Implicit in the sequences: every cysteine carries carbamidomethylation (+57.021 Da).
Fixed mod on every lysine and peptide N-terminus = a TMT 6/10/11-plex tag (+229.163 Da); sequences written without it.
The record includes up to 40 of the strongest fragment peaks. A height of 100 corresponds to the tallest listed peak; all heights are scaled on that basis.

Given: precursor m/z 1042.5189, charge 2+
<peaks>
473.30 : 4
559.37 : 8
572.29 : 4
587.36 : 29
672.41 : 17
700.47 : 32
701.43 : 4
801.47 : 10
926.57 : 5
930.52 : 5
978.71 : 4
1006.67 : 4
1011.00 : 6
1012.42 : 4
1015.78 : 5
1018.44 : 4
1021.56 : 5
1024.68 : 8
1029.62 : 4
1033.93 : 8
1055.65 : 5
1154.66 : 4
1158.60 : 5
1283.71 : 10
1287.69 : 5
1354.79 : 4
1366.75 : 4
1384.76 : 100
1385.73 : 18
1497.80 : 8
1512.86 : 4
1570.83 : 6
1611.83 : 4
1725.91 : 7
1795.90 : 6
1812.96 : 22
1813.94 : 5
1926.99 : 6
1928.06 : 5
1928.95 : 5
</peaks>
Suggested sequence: ENNIPEEVEASELEPR
Posterior probability: 99%
Monoisotopic mass: 2083.0272 Da | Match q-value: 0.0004 | Protein: mRNA (2'-O-methyladenosine-N(6)-)-methyltransferase (Pcif1, P59114) | Position in protein: 384-399 | Protein's organism: Mus musculus | Measured neutral mass: 2083.023 Da | Order not fixed by the main ion series: S11-E12, L13-E14, P15-R16
Assigned peaks: 473.30 b2+; 559.37 a3+; 587.36 b3+; 672.41 a4+; 700.47 b4+; 701.43 b4+ 13C; 801.47 y7+; 926.57 b6+; 930.52 y8+; 1029.62 y9+; 1055.65 b7+; 1154.66 b8+; 1158.60 y10+; 1283.71 b9+; 1287.69 y11+; 1354.79 b10+; 1366.75 y12-H2O+; 1384.76 y12+; 1385.73 y12+ 13C; 1497.80 y13+; 1570.83 b12+; 1611.83 y14+; 1725.91 y15+; 1795.90 b14-NH3+; 1812.96 b14+; 1813.94 b14+ 13C

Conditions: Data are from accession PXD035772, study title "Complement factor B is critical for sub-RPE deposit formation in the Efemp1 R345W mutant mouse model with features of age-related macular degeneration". Material from Mus musculus was analysed. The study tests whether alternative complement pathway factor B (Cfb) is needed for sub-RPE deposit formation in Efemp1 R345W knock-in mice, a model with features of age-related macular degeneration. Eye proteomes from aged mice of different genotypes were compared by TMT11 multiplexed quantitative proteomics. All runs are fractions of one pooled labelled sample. Digestion was done with trypsin. The spectra come from Orbitrap Fusion Lumos, and fragmentation was by CID. Fragment m/z values are accurate only to about 0.5.